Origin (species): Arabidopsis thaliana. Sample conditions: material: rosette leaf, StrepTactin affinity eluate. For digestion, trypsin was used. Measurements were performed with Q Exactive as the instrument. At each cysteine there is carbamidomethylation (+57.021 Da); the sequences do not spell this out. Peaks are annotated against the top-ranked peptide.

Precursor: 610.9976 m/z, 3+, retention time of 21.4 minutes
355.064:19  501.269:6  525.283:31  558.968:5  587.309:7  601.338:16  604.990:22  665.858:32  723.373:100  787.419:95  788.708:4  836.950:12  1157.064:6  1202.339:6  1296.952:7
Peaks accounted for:
  501.269 b5
  525.283 y13+++
  601.338 y10++
  604.990 p-H2O+++
  665.858 y11++
  723.373 y12++
  787.419 y13++
  836.950 y14++
First choice: ASVKDETLSQRIEQAR
P(correct): 90%
Mods: none
Explained intensity: 85%
Bonds covered: 5 of 15
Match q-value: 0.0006
Measured neutral mass: 1829.971 Da
Residues whose order the peaks leave open: A1-S2, T7-R16